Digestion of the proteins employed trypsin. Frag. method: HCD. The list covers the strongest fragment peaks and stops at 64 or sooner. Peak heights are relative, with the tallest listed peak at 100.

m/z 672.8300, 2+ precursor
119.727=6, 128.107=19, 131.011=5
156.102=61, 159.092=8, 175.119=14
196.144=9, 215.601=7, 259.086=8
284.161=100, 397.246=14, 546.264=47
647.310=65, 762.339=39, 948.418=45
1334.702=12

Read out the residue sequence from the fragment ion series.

Precursor (2+) at m/z 672.8300: neutral mass 1343.645 Da.

We read the y series from the C-terminus, starting from water plus a proton (19.018):
y1 175.119: +156.101 = R
y? 546.264: +371.145 = a gap, left open
y? 647.310: +101.046 = T
y? 762.339: +115.029 = D
y? 948.418: +186.079 = W
Interval from the last y ion to the full peptide (MH+): 396.23 = a gap, left open

The b series is read from the N-terminus and starts from a proton (1.007):
b1 156.102: +155.095 = L/I with the terminal +42.01
b2 284.161: +128.059 = Q
b3 397.246: +113.085 = L/I

Together the steps give [Acetyl]-LQLWDT[gap 371.145]R, with each open stretch written as its mass. Any L could be I.

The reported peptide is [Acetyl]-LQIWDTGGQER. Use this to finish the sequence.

371.145: GGQE, 371.144 by calculation
Calculated mass 1343.647 Da; observed 1343.645 Da.

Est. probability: 0.99
Annotation: 284.161 b2, 647.310 y6, 156.102 b1, 546.264 y5, 948.418 y8, 762.339 y7, 128.107 a1, 175.119 y1, 397.246 b3, 159.092 immonium W